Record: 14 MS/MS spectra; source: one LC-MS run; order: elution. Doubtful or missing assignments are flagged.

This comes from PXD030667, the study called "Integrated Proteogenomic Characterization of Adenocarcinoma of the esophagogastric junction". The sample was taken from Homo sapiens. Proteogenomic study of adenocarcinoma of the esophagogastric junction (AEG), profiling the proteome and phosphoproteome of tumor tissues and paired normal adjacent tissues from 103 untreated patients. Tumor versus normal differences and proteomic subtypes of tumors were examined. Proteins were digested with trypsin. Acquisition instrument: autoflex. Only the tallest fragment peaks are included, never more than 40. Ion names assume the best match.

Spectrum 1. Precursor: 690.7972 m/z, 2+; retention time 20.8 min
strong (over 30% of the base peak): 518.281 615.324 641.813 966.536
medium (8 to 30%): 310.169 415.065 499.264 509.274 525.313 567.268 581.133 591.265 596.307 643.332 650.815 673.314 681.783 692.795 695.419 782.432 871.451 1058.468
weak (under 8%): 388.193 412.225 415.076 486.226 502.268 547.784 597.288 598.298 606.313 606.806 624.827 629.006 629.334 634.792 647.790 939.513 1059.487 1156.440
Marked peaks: y10-H3PO4 2+ at 518.281, p-H3PO4 2+ at 641.813, y9 at 966.536, b3 at 415.065, y10 2+ at 567.268, y4 at 525.313, y6 at 695.419, b5-H2O at 581.133, y3 at 412.225, y11-H3PO4 2+ at 598.298
Peptide candidates:
1. SC[Carbamidomethyl]S[Phospho]PSSGIIQHK (very high)

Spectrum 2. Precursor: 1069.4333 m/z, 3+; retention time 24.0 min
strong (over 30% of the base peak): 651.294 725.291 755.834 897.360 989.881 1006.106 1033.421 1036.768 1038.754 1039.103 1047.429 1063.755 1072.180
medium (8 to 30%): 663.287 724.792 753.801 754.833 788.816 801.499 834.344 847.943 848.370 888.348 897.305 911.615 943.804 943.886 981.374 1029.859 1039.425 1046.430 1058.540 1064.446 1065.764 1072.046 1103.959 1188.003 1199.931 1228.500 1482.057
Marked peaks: p-H3PO4 3+ at 1036.768, p-NH3 3+ at 1063.755, b13 2+ isotope at 725.291, b19 2+ at 989.881, b17-NH3 2+ at 888.348, y11 at 1228.500, b20 2+ at 1046.430, b13 2+ at 724.792, b19-NH3 2+ at 981.374, b21 2+ at 1103.959, y18 2+ at 943.886, b15 2+ at 788.816, b28 2+ at 1482.057
Peptide candidates:
1. RASHPTAESS[Phospho]SEQGASEADIDSDSGYC[Carbamidomethyl]SPK (very low)
2. RASHPTAES[Phospho]SSEQGASEADIDSDSGYC[Carbamidomethyl]SPK (very low)
3. RASHPTAESSS[Phospho]EQGASEADIDSDSGYC[Carbamidomethyl]SPK (very low)
4. RAS[Phospho]HPTAESSSEQGASEADIDSDSGYC[Carbamidomethyl]SPK (very low)

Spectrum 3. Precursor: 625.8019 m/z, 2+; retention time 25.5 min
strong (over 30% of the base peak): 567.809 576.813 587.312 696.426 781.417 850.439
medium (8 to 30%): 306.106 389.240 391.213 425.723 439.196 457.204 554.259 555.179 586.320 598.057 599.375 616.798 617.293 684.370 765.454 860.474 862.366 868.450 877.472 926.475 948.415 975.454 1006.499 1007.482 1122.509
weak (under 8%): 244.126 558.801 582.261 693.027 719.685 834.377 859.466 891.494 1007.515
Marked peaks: y6 at 696.426, p-H3PO4 2+ at 576.813, p-NH3 2+ at 617.293, y3 at 389.240, p-H2O 2+ at 616.798, y10 at 1122.509, b5-H3PO4 at 457.204, b8 at 862.366, b9-H3PO4 at 877.472, b5 at 555.179, b9 at 975.454, y9 at 1007.482, b6-H3PO4 at 554.259, y5 at 599.375, y7-H3PO4 at 765.454, a8 at 834.377, b2 at 244.126
Peptide candidates:
1. KDGSS[Phospho]PPLLEK (high)
2. KDGS[Phospho]SPPLLEK (very low)

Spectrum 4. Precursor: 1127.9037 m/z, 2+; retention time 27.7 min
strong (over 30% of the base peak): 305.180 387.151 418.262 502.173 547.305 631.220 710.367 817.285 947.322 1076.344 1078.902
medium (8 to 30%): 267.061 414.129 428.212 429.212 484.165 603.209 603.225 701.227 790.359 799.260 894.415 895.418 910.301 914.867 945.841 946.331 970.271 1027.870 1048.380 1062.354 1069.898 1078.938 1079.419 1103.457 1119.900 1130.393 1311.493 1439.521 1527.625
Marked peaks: y3 at 305.180, b6 at 631.220, p-H3PO4 2+ at 1078.902, b8 at 817.285, y5 at 547.305, b5 at 502.173, y6 at 710.367, b4 at 387.151, y4 at 418.262, y8-H3PO4 isotope at 895.418, y8-H3PO4 at 894.415, b11-H2O at 1130.393, b8-H2O at 799.260, b5-H2O at 484.165, b9 at 946.331, a6 at 603.225
Peptide candidates:
1. AGEEDEGEEDSDS[Phospho]DYEISAK (moderate)
2. AGEEDEGEEDS[Phospho]DSDYEISAK (very low)

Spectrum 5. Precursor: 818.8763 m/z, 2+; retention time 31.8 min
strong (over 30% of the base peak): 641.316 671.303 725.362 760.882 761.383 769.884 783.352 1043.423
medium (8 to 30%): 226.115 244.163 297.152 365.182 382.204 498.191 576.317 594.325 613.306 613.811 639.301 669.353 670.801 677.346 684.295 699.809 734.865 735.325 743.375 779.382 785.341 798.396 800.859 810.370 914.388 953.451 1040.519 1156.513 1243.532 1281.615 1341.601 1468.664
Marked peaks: y15 2+ at 783.352, p-H3PO4 2+ at 769.884, y9 at 1043.423, y8 at 914.388, y6 at 684.295, b4 at 297.152, y7 at 785.341, y11 at 1243.532, y2 at 244.163, y10 at 1156.513, b10 at 953.451, p-NH3 2+ at 810.370, b7 at 594.325, y12 2+ at 670.801, y4 at 498.191, y14 at 1468.664, b7-H2O at 576.317
Peptide candidates:
1. APAGPSLEETSVSS[Phospho]PK (moderate)
2. APAGPSLEETSVS[Phospho]SPK (very low)

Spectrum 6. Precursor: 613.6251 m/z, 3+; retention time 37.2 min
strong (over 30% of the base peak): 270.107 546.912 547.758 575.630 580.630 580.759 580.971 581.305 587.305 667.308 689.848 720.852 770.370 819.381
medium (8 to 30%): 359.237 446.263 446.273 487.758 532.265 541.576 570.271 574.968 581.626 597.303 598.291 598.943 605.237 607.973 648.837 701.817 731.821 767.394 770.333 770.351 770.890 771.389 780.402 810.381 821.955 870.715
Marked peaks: p-H3PO4 3+ isotope at 581.305, p-H3PO4 3+ at 580.971, y12 2+ at 770.370, y8 2+ at 487.758, y6 at 780.402
Peptide candidates:
1. GLEERLS[Phospho]PPLPHEER (high)

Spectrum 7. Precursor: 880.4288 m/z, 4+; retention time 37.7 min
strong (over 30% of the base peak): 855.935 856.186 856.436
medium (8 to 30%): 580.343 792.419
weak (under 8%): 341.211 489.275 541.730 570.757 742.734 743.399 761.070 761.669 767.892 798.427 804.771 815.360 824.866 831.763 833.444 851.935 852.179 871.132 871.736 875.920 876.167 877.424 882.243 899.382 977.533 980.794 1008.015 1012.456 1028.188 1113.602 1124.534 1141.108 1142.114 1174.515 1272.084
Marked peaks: p-H3PO4 4+ 2nd isotope at 856.436, p-H3PO4 4+ isotope at 856.186, p-H3PO4 4+ at 855.935, y8 at 792.419, y6 at 580.343, y22 3+ at 761.070, y22 2+ at 1141.108, b9-H3PO4 at 899.382, b21-H3PO4 2+ at 1124.534, p-NH3 4+ at 876.167, y10 at 977.533, b10-H3PO4 at 1012.456, p-H2O 4+ at 875.920, y10 2+ at 489.275, b11-H3PO4 2+ at 570.757
Peptide candidates:
1. GSIDREDGS[Phospho]LQGPIGNQHIYQPVGKPDPAAPPK (very low)
2. GS[Phospho]IDREDGSLQGPIGNQHIYQPVGKPDPAAPPK (very low)

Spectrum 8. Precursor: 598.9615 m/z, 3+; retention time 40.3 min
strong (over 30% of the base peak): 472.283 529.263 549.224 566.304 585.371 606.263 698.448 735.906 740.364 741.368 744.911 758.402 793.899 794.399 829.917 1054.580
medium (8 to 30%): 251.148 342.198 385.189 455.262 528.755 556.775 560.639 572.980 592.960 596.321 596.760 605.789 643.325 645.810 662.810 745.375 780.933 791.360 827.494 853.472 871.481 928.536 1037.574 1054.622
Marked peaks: p-H3PO4 3+ at 566.304, y14-H3PO4 2+ at 744.911, y5 at 585.371, y4 at 472.283, y14 2+ isotope at 794.399, y10-H3PO4 at 1054.580, y14 2+ at 793.899, y6 at 698.448, b10 2+ at 549.224, y7 at 827.494, y11-H3PO4 2+ at 596.321, y4-NH3 at 455.262, b6 at 643.325, y8 at 928.536, b8-H3PO4 2+ at 385.189, b11-H2O 2+ at 596.760, p-H2O 3+ at 592.960, internal LH at 251.148, b11-H3PO4 2+ at 556.775, y13 2+ at 745.375
Peptide candidates:
1. HAPSLHGS[Phospho]TELLPLSR (very high)

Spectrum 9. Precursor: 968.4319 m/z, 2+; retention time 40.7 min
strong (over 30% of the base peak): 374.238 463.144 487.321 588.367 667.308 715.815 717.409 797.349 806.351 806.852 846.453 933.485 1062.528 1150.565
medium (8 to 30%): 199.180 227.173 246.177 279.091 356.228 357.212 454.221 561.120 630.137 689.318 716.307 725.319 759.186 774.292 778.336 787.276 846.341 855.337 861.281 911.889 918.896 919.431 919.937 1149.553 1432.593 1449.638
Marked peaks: y8 at 933.485, y14-H3PO4 2+ isotope at 806.852, y6 at 717.409, y14-H3PO4 2+ at 806.351, y5 at 588.367, y3 at 374.238, y7 at 846.453, y12-H3PO4 2+ at 667.308, y9 at 1062.528, y4 at 487.321, y14 2+ at 855.337, b2 at 227.173, y10 at 1149.553, y15 2+ at 911.889, y3-H2O at 356.228, p-H3PO4 2+ isotope at 919.937, y3-NH3 at 357.212, internal YDS[Phospho]D at 561.120, a2 at 199.180, b6 at 787.276, p-H3PO4 2+ at 919.431, y14-H2O 2+ at 846.341, y2 at 246.177, b6-H3PO4 at 689.318
Peptide candidates:
1. IIYDS[Phospho]DSESEETLQVK (very high)

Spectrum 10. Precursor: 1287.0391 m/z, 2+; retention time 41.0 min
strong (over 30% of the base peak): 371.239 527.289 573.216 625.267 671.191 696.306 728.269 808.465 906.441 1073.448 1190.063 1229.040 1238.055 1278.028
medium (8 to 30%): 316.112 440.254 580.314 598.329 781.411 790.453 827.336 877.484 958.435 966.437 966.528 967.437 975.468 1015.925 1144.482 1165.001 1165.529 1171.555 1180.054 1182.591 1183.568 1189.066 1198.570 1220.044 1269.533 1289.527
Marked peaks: p-H3PO4 2+ at 1238.055, y8 at 906.441, y3 at 371.239, p-H2O 2+ at 1278.028, y6 at 696.306, y5 at 625.267, b7-H2O at 728.269, y8-H3PO4 at 808.465, y9 at 1073.448, y5-H3PO4 at 527.289, b8-H2O at 827.336, b3 at 316.112, y9-H3PO4 at 975.468, y11-H3PO4 at 1183.568, y22 2+ at 1165.001, y6-H3PO4 at 598.329, y19-H3PO4 2+ at 966.437, y4-H3PO4 at 440.254, y10 at 1144.482
Peptide candidates:
1. EDALDDSVSSSSVHAS[Phospho]PLASS[Phospho]PVR (high)

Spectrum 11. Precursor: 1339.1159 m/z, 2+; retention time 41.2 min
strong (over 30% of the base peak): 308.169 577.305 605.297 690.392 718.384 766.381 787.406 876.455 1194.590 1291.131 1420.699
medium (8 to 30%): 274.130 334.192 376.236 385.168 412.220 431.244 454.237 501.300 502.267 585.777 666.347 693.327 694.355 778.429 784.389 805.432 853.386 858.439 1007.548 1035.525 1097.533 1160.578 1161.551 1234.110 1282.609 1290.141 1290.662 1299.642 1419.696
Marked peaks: y10 at 1194.590, b3 at 308.169, b6 at 605.297, b7 at 718.384, b9 at 876.455, y6 at 766.381, a7 at 690.392, y12 isotope at 1420.699, a6 at 577.305, b8-H2O at 787.406, b9-H2O at 858.439, y12 at 1419.696, b8 at 805.432, y9 at 1097.533, b13-H3PO4 at 1160.578, y4 at 502.267, y3 at 431.244, p-H3PO4 2+ at 1290.141
Peptide candidates:
1. LGHPEALSAGTGS[Phospho]PQPPSFTYAQQR (moderate)
2. LGHPEALSAGT[Phospho]GSPQPPSFTYAQQR (very low)
3. LGHPEALS[Phospho]AGTGSPQPPSFTYAQQR (very low)

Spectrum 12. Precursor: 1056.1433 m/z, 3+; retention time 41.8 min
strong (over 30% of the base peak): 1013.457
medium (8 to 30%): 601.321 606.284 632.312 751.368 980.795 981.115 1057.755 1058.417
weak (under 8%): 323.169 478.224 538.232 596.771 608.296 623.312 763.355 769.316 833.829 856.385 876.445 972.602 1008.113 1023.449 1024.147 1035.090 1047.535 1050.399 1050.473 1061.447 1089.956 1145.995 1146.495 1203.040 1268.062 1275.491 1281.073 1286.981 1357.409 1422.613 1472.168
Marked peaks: y31 3+ at 1013.457, y8 at 632.312, y16 2+ at 751.368, b7 at 606.284, b23 2+ isotope at 1146.495, y9 at 763.355, p-NH3 3+ at 1050.473, internal PPPGE at 478.224, b25 2+ at 1268.062, y26 2+ at 1281.073, b23 2+ at 1145.995, b16 2+ at 769.316, b4 at 323.169, y29 2+ at 1422.613, y10 at 876.445
Peptide candidates:
1. GAPPPGEPGLS[Phospho]HSGSEQPEQTGLLMGGASGGAR (very low)
2. GAPPPGEPGLSHS[Phospho]GSEQPEQTGLLMGGASGGAR (very low)
3. GAPPPGEPGLSHSGS[Phospho]EQPEQTGLLMGGASGGAR (very low)

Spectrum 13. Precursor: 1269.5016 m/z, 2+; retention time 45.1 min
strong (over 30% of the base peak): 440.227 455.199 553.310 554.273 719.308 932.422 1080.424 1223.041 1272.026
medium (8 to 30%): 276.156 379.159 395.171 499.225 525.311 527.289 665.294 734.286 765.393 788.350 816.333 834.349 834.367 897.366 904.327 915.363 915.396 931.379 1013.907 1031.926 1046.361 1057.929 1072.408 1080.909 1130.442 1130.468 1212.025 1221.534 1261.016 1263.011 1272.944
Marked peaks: internal PWGNV at 554.273, y18 2+ at 1080.424, b8 at 932.422, b6 at 719.308, internal PWGN at 455.199, b3 at 379.159, b8-NH3 at 915.396, y2 at 276.156, y8 at 1046.361, b7-NH3 at 816.333
Peptide candidates:
1. SYQPWGNVPDANYTS[Phospho]DEEEEK (moderate)
2. SYQPWGNVPDANYT[Phospho]SDEEEEK (very low)

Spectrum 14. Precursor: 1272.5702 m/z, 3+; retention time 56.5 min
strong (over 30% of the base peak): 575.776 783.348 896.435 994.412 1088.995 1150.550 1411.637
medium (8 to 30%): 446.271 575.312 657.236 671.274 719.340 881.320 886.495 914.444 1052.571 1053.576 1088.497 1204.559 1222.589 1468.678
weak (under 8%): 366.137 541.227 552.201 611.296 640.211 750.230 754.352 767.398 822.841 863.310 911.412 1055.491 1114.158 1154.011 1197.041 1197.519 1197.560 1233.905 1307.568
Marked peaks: b9-H3PO4 at 896.435, y10 at 1150.550, b9 at 994.412, y10 2+ at 575.776, b8-H3PO4 at 783.348, y21 2+ isotope at 1088.995, y27 2+ at 1411.637, b8 at 881.320, y21 2+ at 1088.497, y8 at 886.495, y4 at 446.271, y10-H3PO4 isotope at 1053.576, b11 at 1204.559, y10-H3PO4 at 1052.571, y5 at 575.312, b7-H2O at 750.230, b8-H2O at 863.310, y11 2+ at 611.296, y15 2+ at 754.352, y18 2+ at 911.412, b6-H3PO4 at 541.227
Peptide candidates:
1. EGS[Phospho]LGDELLPLGYSEPEQQEGASAGAPS[Phospho]PTLELASR (high)